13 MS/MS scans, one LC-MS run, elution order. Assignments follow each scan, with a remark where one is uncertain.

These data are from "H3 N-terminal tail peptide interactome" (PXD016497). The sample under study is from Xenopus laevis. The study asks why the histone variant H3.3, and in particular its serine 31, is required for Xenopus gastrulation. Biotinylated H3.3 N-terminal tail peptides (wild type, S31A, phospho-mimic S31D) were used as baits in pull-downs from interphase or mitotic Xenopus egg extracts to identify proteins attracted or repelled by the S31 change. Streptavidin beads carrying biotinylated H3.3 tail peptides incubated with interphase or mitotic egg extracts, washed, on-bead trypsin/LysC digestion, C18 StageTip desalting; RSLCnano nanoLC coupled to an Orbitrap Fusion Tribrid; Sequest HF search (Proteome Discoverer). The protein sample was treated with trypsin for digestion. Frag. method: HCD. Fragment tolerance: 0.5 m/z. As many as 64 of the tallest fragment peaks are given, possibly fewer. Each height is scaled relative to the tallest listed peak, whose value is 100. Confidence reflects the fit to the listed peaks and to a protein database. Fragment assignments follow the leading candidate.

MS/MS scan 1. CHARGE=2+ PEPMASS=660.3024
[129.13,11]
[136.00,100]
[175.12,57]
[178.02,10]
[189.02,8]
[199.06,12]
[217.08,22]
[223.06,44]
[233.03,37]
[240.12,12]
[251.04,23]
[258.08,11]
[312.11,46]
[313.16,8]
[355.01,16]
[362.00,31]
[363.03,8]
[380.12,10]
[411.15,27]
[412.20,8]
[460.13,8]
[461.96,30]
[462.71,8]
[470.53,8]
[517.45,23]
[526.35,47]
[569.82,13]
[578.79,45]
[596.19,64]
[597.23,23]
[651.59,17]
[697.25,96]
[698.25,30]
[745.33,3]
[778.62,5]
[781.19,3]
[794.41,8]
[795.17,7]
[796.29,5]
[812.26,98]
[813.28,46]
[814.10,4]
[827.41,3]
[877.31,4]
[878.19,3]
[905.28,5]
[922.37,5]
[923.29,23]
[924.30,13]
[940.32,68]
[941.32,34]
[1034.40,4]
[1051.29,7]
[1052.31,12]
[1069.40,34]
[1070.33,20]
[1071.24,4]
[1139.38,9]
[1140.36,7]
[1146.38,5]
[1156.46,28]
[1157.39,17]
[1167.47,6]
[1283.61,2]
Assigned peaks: -
First choice: no reliable match
Precursor neutral mass: 1318.590 Da

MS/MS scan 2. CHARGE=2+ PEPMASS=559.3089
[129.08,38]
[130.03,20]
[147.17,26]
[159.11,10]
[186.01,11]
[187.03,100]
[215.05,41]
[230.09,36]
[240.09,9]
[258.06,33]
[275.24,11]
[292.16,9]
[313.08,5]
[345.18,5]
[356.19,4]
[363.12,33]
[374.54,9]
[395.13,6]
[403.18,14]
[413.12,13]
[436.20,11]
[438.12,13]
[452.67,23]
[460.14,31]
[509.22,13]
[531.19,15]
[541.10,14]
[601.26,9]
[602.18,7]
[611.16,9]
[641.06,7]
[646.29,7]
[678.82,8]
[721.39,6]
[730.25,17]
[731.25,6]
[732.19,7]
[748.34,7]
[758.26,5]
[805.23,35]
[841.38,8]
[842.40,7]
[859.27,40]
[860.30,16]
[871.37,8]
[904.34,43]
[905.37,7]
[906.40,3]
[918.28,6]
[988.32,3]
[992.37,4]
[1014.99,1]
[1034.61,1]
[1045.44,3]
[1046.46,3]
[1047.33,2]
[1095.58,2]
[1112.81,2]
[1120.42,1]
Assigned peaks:
147.17: y1
275.24: y2
859.27: y7
988.32: y8
730.25: b6
129.08: y1-H2O
841.38: y7-H2O
731.25: b6 isotope
860.30: y7 isotope
First choice: EEEITQLKK (prob. 0.70)
Precursor neutral mass: 1116.603 Da

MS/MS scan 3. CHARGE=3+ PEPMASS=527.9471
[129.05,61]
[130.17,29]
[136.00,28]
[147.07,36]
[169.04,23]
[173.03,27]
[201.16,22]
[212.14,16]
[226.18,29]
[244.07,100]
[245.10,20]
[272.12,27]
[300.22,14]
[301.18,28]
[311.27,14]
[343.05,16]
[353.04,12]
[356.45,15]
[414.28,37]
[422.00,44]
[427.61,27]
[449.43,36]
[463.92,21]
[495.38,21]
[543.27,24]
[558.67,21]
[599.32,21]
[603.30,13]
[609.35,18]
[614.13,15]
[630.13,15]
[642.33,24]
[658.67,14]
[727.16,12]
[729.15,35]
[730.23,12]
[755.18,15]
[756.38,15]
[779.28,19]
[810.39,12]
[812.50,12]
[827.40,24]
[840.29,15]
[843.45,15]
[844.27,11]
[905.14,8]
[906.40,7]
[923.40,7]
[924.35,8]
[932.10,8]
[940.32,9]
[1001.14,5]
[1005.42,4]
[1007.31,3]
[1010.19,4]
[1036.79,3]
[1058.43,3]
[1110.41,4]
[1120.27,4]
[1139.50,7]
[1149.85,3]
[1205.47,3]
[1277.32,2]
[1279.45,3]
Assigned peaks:
147.07: y1
244.07: y2
343.05: y3
543.27: y5
272.12: y5++
642.33: y6
756.38: y7
427.61: y8++
1139.50: y11
201.16: b2
614.13: b6
729.15: b7
940.32: b9
129.05: y1-H2O
226.18: y2-H2O
923.40: b9-NH3
173.03: a2
730.23: b7 isotope
First choice: AENKGNDPNVSLVPK (prob. 0.98)
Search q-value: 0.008; Precursor neutral mass: 1580.819 Da

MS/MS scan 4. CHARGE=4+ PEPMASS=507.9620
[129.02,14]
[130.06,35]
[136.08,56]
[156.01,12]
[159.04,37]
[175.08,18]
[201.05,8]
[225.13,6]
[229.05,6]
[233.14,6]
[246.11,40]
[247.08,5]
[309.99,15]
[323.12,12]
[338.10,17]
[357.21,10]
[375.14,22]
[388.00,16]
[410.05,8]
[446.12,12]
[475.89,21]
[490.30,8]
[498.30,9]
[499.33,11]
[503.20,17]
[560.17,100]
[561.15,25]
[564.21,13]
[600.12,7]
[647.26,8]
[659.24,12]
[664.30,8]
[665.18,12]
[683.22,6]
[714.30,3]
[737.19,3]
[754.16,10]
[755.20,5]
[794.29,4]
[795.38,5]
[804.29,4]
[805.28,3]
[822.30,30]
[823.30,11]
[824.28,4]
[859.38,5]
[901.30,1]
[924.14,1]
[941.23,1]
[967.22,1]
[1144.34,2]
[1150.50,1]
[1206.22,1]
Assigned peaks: -
First choice: no peptide assigned
Precursor neutral mass: 2027.819 Da

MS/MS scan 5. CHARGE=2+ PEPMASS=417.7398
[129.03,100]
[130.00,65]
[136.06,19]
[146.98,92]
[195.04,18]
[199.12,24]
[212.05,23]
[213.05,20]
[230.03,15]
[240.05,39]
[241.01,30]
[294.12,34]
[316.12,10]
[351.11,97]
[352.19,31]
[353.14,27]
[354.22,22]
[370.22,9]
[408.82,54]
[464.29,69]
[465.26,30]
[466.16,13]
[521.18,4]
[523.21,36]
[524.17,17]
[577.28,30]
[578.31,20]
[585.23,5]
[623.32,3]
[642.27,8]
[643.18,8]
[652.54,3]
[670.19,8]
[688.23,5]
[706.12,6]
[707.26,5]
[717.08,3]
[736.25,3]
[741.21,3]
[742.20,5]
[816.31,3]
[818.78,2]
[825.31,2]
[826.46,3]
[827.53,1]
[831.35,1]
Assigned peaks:
146.98: y1
294.12: y2
351.11: y3
464.29: y4
577.28: y5
688.23: b6
129.03: y1-H2O
240.05: b2-H2O
523.21: b5-H2O
670.19: b6-H2O
230.03: a2
408.82: parent-H2O++
352.19: y3 isotope
First choice: QELLGFK (prob. 0.98)
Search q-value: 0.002; Source protein: Sorting nexin (snx5.S, A0A1L8G1U3); Precursor neutral mass: 833.465 Da

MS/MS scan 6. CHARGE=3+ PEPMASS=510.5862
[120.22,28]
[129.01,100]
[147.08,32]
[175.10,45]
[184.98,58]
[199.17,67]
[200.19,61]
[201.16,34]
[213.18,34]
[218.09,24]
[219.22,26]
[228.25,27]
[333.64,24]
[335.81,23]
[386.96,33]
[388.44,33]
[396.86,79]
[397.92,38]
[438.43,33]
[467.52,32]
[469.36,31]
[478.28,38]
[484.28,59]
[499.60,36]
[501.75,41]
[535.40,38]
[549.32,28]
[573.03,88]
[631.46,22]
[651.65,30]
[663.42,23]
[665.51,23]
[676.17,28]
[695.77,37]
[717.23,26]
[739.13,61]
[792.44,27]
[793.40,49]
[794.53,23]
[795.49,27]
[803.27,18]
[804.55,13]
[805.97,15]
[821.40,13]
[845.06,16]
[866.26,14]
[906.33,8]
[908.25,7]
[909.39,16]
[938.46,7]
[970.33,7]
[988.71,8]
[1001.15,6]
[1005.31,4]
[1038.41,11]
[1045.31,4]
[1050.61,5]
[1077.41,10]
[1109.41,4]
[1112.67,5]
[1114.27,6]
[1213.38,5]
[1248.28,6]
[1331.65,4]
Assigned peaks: -
First choice: no peptide assigned
Precursor neutral mass: 1528.737 Da

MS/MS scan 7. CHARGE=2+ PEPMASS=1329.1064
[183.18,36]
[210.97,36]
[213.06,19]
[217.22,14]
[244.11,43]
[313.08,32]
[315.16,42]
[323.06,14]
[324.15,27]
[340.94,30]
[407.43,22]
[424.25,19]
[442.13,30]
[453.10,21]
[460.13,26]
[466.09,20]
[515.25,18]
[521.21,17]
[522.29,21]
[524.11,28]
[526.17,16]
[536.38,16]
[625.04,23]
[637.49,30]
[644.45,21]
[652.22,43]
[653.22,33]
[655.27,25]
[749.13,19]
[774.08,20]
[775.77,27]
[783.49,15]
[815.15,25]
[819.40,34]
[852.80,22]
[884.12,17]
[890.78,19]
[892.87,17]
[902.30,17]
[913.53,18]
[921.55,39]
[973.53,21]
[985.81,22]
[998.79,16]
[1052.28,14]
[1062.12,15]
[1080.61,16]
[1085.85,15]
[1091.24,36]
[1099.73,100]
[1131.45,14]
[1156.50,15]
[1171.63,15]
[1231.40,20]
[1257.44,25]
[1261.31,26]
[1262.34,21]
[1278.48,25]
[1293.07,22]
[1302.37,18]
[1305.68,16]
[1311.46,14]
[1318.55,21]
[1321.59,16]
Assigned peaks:
244.11: y2
315.16: y3
515.25: y5
644.45: y6
902.30: y8
1261.31: y11
1318.55: y12
1099.73: y20++
460.13: b4
783.49: b7
213.06: b2-H2O
340.94: b3-H2O
442.13: b4-H2O
652.22: b6-H2O
1321.59: b12-H2O
1262.34: y11 isotope
First choice: ETQTPILAQNNEGDEDEEETVAPK (prob. 0.90)
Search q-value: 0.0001; Precursor neutral mass: 2656.198 Da

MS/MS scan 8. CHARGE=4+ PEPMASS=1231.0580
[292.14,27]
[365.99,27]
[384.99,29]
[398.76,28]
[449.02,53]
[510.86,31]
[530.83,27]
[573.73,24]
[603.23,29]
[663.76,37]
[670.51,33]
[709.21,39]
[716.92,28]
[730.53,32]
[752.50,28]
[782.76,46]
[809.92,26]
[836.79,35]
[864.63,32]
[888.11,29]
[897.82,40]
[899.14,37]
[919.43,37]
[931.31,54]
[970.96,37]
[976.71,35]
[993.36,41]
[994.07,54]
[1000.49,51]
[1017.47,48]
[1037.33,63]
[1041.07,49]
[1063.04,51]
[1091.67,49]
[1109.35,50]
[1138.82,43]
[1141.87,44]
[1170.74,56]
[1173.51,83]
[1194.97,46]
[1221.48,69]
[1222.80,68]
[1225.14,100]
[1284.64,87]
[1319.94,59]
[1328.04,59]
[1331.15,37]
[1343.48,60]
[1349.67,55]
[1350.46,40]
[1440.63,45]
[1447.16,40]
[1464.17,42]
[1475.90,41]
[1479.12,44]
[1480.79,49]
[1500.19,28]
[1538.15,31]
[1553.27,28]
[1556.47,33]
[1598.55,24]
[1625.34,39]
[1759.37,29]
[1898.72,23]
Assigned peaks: -
First choice: unidentified
Precursor neutral mass: 4920.203 Da

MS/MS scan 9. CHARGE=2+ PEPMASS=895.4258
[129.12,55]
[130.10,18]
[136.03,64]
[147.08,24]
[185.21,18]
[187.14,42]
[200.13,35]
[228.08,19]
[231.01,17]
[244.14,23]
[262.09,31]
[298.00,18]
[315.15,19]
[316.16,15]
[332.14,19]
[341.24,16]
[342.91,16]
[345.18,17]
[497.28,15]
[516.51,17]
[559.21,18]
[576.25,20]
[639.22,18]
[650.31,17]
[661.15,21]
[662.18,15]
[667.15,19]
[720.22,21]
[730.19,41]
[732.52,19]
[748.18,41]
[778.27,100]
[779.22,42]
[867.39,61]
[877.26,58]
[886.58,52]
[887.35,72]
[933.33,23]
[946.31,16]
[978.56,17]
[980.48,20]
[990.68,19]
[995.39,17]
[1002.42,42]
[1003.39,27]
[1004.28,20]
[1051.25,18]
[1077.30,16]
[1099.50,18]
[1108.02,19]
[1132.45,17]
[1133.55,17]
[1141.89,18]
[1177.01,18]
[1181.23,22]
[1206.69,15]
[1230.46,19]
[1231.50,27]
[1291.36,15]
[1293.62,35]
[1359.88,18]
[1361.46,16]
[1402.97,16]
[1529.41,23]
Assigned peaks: -
First choice: unknown
Precursor neutral mass: 1788.837 Da

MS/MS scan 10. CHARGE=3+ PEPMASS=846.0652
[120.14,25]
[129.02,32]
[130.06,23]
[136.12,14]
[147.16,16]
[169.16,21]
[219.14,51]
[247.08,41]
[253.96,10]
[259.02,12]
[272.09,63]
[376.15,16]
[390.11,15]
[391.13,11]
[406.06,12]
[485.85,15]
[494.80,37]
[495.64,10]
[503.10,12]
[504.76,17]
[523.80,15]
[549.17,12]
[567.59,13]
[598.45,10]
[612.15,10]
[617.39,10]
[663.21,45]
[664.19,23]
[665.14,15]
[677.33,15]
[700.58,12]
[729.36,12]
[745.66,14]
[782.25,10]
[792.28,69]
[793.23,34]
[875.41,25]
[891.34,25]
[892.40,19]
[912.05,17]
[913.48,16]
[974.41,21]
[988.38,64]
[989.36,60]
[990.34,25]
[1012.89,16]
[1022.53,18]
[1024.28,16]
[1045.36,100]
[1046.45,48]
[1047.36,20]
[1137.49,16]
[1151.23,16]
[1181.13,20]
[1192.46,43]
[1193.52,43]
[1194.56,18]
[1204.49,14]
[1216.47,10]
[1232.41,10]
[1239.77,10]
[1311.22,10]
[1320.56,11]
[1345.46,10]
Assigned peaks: -
First choice: no peptide assigned
Precursor neutral mass: 2535.174 Da

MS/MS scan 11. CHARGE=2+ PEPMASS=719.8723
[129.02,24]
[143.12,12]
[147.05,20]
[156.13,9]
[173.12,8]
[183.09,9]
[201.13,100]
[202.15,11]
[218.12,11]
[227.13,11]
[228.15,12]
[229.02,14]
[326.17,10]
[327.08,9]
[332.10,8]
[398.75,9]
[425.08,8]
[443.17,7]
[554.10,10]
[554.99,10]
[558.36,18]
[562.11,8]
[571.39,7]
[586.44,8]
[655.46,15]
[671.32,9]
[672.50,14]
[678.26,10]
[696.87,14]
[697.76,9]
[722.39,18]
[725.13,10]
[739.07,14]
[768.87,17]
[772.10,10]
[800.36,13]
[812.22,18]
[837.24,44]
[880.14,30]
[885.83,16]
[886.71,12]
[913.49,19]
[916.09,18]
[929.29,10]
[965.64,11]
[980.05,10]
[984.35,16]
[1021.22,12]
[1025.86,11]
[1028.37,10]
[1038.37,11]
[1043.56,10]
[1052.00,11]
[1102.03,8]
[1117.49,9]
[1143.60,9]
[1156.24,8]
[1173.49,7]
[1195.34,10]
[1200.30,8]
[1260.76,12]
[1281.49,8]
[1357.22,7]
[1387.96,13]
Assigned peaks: -
First choice: no peptide assigned
Precursor neutral mass: 1437.730 Da

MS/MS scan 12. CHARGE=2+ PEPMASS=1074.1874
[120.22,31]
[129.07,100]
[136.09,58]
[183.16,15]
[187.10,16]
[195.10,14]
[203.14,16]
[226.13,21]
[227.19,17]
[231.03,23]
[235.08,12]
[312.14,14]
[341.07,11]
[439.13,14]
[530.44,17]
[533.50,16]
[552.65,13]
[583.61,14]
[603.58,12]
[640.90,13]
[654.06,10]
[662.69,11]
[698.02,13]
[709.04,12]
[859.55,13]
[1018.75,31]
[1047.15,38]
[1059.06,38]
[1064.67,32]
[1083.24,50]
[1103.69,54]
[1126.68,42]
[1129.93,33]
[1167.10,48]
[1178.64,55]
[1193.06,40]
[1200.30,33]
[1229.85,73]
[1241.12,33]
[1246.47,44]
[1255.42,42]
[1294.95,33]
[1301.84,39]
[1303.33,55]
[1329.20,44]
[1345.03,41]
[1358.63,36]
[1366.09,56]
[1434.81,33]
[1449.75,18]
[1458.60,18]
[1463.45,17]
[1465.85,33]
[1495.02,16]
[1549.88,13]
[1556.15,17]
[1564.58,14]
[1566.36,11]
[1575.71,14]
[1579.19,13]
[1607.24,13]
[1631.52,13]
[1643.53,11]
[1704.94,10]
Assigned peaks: -
First choice: unidentified
Precursor neutral mass: 2146.360 Da

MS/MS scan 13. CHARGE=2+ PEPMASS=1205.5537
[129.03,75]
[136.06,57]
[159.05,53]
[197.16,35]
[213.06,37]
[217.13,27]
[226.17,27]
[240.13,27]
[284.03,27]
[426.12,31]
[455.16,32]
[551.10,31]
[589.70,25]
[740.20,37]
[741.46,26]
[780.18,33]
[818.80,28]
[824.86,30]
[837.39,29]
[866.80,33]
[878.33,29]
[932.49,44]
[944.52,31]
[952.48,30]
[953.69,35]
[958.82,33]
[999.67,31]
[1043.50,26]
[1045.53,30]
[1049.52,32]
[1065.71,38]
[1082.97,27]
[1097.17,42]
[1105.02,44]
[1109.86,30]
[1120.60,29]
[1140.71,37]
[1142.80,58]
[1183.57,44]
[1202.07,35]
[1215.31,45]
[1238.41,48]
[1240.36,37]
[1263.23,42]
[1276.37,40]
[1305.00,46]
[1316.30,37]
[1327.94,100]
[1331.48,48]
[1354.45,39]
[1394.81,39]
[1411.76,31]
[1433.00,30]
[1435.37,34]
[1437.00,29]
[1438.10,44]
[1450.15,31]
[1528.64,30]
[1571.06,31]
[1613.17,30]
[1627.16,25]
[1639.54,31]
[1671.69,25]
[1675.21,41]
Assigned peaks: -
First choice: none found
Precursor neutral mass: 2409.093 Da